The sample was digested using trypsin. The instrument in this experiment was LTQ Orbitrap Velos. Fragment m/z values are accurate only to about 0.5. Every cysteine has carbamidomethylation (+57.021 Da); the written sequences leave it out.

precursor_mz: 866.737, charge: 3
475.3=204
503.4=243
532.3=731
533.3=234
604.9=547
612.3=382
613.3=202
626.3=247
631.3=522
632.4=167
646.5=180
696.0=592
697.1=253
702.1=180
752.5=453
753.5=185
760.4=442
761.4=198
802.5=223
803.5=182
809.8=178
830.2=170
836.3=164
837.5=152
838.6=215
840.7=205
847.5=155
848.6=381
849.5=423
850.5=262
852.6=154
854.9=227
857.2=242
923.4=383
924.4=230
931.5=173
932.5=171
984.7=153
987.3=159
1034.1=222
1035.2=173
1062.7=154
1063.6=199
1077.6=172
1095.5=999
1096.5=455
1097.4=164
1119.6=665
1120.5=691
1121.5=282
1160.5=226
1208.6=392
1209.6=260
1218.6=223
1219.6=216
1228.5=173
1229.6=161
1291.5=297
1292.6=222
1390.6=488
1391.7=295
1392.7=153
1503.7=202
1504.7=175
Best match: TAPEGAVANAYDMVIN[+0.9840]GYEVGGGSVR
Conf.: 0.40
Competing matches: none
Precursor neutral mass: 2597.189 Da
Peak identities:
475.3=204 "y5"
503.4=243 "?"
532.3=731 "y6"
533.3=234 "y6 13C"
604.9=547 "y12++"
612.3=382 "?"
613.3=202 "?"
626.3=247 "b7"
631.3=522 "y7"
632.4=167 "y7 13C"
646.5=180 "b13++"
696.0=592 "b14++"
697.1=253 "?"
702.1=180 "?"
752.5=453 "b15++"
753.5=185 "?"
760.4=442 "y8"
761.4=198 "y8 13C"
802.5=223 "?"
803.5=182 "?"
809.8=178 "b16++"
830.2=170 "?"
836.3=164 "?"
837.5=152 "?"
838.6=215 "b17++"
840.7=205 "?"
847.5=155 "?"
848.6=381 "?"
849.5=423 "?"
850.5=262 "?"
852.6=154 "?"
854.9=227 "?"
857.2=242 "?"
923.4=383 "y9"
924.4=230 "y9 13C"
931.5=173 "?"
932.5=171 "?"
984.7=153 "b19++"
987.3=159 "y19++"
1034.1=222 "b20++"
1035.2=173 "?"
1062.7=154 "b21++"
1063.6=199 "?"
1077.6=172 "?"
1095.5=999 "y11"
1096.5=455 "y11 13C"
1097.4=164 "?"
1119.6=665 "b23++"
1120.5=691 "?"
1121.5=282 "?"
1160.5=226 "b12"
1208.6=392 "y12"
1209.6=260 "y12 13C"
1218.6=223 "?"
1219.6=216 "?"
1228.5=173 "?"
1229.6=161 "?"
1291.5=297 "b13"
1292.6=222 "b13 13C"
1390.6=488 "b14"
1391.7=295 "b14 13C"
1392.7=153 "?"
1503.7=202 "b15"
1504.7=175 "b15 13C"